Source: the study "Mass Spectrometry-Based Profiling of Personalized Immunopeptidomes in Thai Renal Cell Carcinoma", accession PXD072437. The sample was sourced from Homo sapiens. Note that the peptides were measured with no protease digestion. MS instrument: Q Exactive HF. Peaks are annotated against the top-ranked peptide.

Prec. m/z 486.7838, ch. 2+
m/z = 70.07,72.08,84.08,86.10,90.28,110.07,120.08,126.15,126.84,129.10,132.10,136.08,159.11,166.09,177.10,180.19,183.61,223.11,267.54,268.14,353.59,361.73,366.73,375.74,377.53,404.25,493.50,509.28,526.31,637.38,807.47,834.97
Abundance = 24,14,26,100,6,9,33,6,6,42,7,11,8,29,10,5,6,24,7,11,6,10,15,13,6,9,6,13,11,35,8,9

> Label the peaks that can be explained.
86.10 → immonium L/I
637.38 → b6
120.08 → immonium F
166.09 → y1
84.08 → immonium K-NH3
223.11 → y2
366.73 → b7-H2O(2+)
509.28 → b5
375.74 → b7(2+)
268.14 → b2
404.25 → b8(2+)
807.47 → b8

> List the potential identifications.
(pyro)-QRLGAKLGF (very strong, 99%)

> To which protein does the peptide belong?
V-type proton ATPase 116 kDa subunit a 2 (ATP6V0A2, Q9Y487), residues 167 to 175.

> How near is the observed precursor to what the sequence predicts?
The m/z calculates to 486.7849, so the error is -2.3 ppm.